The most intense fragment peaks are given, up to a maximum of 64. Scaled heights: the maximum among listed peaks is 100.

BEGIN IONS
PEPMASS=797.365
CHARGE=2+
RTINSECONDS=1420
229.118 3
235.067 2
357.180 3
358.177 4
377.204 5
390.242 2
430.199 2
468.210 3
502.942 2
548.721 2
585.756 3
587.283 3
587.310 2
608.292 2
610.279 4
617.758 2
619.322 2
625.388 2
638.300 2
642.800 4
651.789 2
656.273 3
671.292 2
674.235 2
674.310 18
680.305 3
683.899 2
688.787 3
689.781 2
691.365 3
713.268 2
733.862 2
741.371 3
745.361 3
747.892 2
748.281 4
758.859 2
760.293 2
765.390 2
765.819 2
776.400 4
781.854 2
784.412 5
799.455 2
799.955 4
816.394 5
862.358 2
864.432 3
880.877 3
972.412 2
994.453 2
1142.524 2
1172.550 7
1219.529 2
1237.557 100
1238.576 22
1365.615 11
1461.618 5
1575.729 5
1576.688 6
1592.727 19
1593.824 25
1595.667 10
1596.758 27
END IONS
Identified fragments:
y3 +TEK: 377.204
y5 +EL: 619.322
y8 +SSA: 864.432
y11 +PEM[+15.9949]: 1237.557
y12 +Q: 1365.615
b2 +DL: 229.118
b3 +Q: 357.180
y9-NH3: 994.453
y11-H2O²⁺: 610.279
y12-H2O²⁺: 674.310
ID: DLQPEM[+15.9949]SSAELTEK - low
Measured neutral mass: 1592.715 Da

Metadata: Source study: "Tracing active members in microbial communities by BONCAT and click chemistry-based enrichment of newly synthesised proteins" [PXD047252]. The study covers Saccharomyces cerevisiae and Escherichia coli str. K-12 substr. W3110. The sample: extract: newly synthesised protein eluate (amino acid-blocked streptavidin beads). Proteolytic enzyme: trypsin. The instrument in this experiment was Bruker Daltonics timsTOF series.